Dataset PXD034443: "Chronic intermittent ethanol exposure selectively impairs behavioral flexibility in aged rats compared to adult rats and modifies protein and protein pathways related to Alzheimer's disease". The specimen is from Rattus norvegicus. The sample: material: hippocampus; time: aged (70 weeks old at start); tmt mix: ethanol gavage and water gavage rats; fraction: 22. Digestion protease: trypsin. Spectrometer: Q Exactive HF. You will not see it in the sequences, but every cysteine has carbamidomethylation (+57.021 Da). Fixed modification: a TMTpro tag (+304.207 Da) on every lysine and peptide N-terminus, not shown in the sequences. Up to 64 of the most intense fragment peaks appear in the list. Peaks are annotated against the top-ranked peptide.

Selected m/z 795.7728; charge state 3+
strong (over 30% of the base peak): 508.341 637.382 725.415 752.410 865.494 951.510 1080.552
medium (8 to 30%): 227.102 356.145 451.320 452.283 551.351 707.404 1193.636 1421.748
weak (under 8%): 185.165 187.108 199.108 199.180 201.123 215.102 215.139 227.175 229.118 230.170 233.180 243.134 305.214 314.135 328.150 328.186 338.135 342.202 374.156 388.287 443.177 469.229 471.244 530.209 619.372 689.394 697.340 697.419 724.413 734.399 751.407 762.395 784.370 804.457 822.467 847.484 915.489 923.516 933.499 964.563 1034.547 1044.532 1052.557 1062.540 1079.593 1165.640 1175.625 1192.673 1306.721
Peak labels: 187.108 (internal-VS) | 199.108 (internal-PE-CO) | 199.180 (internal-IL-CO) | 201.123 (internal-LD-CO) | 215.102 (internal-DV) | 215.139 (internal-EI-CO) | 227.102 (internal-PE) | 227.175 (internal-IL) | 229.118 (internal-LD) | 243.134 (internal-EI) | 305.214 (intact tag) | 314.135 (internal-SPE) | 328.186 (internal-LDV) | 338.135 (internal-PEE-H2O) | 342.202 (internal-ILD) | 356.145 (internal-PEE) | 443.177 (internal-SPEE) | 451.320 (y1) | 452.283 (b1) | 469.229 (internal-PEEI) | 471.244 (internal-EILD) | 508.341 (y2) | 551.351 (b2) | 619.372 (y3-H2O) | 637.382 (y3) | 697.340 (internal-PEEILD) | 697.419 (a4) | 707.404 (b4-H2O) | 725.415 (b4) | 734.399 (y4-H2O) | 752.410 (y4) | 804.457 (b5-H2O) | 822.467 (b5) | 847.484 (y5-H2O) | 865.494 (y5) | 923.516 (a6) | 933.499 (b6-H2O) | 951.510 (b6) | 964.563 (y6) | 1052.557 (a7) | 1062.540 (b7-H2O) | 1079.593 (y7) | 1080.552 (b7) | 1165.640 (a8) | 1175.625 (b8-H2O) | 1192.673 (y8) | 1193.636 (b8) | 1306.721 (b9) | 1421.748 (b10)
First choice: FVSSPEEILDVIDEGK
P(correct): 0.99
Molecular formula: C95[13C]14H175N19[15N]4O35; Mass error: -0.3 ppm; Share of listed intensity explained: 95%; Bond coverage: 14 of 15; Observed mass: 2384.297 Da